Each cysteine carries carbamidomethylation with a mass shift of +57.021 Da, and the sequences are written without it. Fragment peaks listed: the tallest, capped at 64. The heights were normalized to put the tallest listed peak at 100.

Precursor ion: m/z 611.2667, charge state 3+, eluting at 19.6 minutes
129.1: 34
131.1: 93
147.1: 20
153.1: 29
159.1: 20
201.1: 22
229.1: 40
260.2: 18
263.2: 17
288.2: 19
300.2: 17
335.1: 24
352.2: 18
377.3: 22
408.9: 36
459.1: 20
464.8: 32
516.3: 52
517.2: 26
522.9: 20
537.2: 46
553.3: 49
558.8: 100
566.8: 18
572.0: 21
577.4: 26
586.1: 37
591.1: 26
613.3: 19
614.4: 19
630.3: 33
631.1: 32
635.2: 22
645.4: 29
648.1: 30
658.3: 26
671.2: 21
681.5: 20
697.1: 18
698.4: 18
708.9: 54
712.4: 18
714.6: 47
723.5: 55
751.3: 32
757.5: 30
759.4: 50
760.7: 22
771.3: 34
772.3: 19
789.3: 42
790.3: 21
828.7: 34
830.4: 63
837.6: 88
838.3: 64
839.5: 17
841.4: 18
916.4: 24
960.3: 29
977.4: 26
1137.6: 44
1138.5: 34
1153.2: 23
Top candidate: SAPMNGHCFAENGPSQK [99%]
PTMs: only the fixed ones; Molecular formula: C75H114N24O26S2; Cleavages seen: 9 of 16; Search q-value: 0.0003; Measured neutral mass: 1830.778 Da; Order taken from the database: S1-A2, P3-M4, N5-H7, G13-Q16
Fragment ions: 147.1 y1 | 516.3 y5 | 630.3 y6 | 759.4 y7 | 830.4 y8 | 977.4 y9 | 1137.6 y10 | 723.5 y13(2+) | 837.6 y15(2+) | 558.8 y15(3+) | 159.1 b2 | 537.2 b10(2+) | 613.3 y6-NH3 | 131.1 a2 | 1138.5 y10 13C

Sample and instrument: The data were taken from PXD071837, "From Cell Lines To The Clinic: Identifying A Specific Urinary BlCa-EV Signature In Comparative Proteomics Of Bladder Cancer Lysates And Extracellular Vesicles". Sample from Homo sapiens. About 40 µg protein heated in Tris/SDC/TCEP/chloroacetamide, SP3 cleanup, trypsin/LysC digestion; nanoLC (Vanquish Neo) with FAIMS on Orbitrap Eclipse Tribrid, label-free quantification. Digestion enzyme: trypsin. Peptides were fragmented with HCD and the spectra were recorded on Orbitrap Eclipse. MS2 resolution: low (0.5 m/z tolerance).